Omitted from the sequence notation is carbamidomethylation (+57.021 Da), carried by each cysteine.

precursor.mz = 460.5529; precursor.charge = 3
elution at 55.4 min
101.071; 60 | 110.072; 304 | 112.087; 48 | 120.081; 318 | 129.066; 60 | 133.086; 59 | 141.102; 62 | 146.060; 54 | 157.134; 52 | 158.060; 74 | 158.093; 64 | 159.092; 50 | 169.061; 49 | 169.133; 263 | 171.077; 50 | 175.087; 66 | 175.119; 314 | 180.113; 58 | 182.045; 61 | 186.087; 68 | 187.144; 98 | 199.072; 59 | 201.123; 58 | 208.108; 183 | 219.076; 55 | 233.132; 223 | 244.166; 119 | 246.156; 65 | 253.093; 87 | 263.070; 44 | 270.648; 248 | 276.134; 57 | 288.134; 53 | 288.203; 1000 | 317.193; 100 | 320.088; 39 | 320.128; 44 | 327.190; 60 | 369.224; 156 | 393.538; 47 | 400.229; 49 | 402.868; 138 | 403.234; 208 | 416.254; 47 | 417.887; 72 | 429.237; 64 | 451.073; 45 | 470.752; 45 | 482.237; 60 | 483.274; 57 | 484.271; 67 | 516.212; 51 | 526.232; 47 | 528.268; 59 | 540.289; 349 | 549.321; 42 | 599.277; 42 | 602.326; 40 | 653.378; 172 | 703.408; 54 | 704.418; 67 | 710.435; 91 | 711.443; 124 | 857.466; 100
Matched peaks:
imm H 110.072
imm R-NH3 112.087
imm F 120.081
y1-NH3 158.093
y1 175.119
a2 233.132
HD internal 253.093
DM(+15.99) internal 263.070
y4²⁺ 270.648
y2 288.203
y5²⁺ 327.190
y3 403.234
y7²⁺ 429.237
b5-CH4SO 516.212
y4 540.289
y5 653.378
y7 857.466
Interpretation: M(+15.99)LDM(+15.99)GFIHDIR
Match confidence: near certain
Formula: C59H94N16O18S2; Error: -0.3 ppm; Share of listed intensity explained: 52%; Cleavages seen: 6 of 10; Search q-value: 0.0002; Measured neutral mass: 1378.637 Da

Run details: Protein digestion was performed with trypsin. Spectra were recorded on Q Exactive HF using HCD fragmentation.